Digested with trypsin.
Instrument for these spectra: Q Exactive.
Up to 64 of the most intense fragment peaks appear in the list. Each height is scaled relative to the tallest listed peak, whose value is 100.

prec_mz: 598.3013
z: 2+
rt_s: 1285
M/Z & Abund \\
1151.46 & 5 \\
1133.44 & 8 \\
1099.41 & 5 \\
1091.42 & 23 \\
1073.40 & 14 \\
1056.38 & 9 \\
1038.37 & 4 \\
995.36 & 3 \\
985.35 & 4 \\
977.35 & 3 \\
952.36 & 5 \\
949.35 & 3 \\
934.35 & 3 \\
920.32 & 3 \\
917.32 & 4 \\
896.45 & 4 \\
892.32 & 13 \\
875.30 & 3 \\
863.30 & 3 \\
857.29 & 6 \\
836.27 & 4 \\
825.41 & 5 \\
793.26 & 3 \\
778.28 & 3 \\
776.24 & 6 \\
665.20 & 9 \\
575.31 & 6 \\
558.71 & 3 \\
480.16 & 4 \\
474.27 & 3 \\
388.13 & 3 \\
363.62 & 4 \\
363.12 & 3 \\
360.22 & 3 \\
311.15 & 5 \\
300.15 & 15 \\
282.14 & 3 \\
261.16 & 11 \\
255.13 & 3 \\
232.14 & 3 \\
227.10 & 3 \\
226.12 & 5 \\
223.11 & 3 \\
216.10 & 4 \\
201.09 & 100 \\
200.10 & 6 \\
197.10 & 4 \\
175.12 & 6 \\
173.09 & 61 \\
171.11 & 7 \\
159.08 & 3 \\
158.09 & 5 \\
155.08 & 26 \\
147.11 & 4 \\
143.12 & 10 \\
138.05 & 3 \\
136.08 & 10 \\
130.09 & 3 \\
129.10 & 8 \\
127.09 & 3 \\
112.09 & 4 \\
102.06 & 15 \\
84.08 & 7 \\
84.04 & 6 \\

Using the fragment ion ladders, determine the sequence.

The precursor has m/z 598.3013 and charge 2+, which gives a neutral mass of 1194.588 Da.

y-ion series, C-terminus onward, starting at 19.018 (water plus a proton):
y1 147.11: +128.09 = K
y2 261.16: +114.05 = N
y3 360.22: +99.06 = V
y4 474.27: +114.05 = N
y5 575.31: +101.04 = T
y7 825.41: +250.10 = maybe S + Y; order not shown
y8 896.45: +71.04 = A
Between the last y ion and the whole peptide (MH+): 299.15 = maybe L/I + W; order not shown

Here is the b series, read from the N-terminus and starting from a proton (1.007):
b2 201.09: +200.08 = maybe A + E; order not shown
b3 300.15: +99.06 = V

Partial sequence: <200.08>VA<250.10>TNVNK.

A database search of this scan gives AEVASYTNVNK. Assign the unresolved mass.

The gap of 200.08 is AE, calculated 200.080.
The gap of 250.10 is SY, calculated 250.095.
Total: 1194.588 Da calculated, 1194.588 Da from the precursor.

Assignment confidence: 0.99
Peak labels:
ion	m/z
immonium E-H2O	84.04
immonium K-NH3	84.08
immonium E	102.06
y1-H2O	129.10
y1-NH3	130.09
immonium Y	136.08
VA-CO internal	143.12
y1	147.11
AS internal	159.08
VA internal	171.11
a2	173.09
b2	201.09
TN internal	216.10
y2	261.16
b3-H2O	282.14
b3	300.15
y3	360.22
y4	474.27
y5	575.31
y7	825.41
y8	896.45